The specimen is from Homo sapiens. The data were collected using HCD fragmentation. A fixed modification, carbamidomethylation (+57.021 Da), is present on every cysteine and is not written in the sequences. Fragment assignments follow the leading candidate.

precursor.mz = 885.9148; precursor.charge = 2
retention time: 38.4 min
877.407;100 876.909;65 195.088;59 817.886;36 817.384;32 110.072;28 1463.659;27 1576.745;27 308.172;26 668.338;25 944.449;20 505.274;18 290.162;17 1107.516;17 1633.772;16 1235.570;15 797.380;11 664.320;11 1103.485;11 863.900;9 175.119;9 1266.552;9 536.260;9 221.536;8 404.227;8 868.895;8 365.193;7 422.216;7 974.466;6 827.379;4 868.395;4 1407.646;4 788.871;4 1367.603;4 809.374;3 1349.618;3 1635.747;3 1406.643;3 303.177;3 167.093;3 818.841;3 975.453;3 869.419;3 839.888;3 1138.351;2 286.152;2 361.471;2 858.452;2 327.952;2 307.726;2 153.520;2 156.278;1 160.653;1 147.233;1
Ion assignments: y1 +R (175.12), y2 +Q (303.18), y3 +T (404.23), y4 +T (505.27), y5 +Y (668.34), y6 +E (797.38), y7 +F (944.45), y8 +Y (1107.52), y9 +Q (1235.57), y10 +N (1349.62), y11 +G (1406.64), y12 +G (1463.66), y13 +L (1576.75), y13++ (788.87), y14 +G (1633.77), y14++ (817.38), b2 +HG (195.09), b3 +L (308.17), b4 +G (365.19), b5 +G (422.22), b6 +N (536.26), b7 +Q (664.32), b8 +Y (827.38), b10 +FE (1103.49), b11 +Y (1266.55), b12 +T (1367.60), y2-NH3 (286.15), b3-H2O (290.16), b8-H2O (809.37), a2 (167.09), parent-H2O++ (876.91), parent-NH3++ (877.41), imm. H (110.07), y14++ isotope (817.89), y11 isotope (1407.65)
First choice: HGLGGNQYFEYTTQR
Probability correct: 99%
Next best: none in contention
Modifications: none | Molecular formula: C78H111N23O25 | Calculated mass: 1769.8121 Da | Backbone bonds with an ion: 14 of 14 | Organism: Homo sapiens | Neutral mass: 1769.815 Da | Order not shown by the fragments: none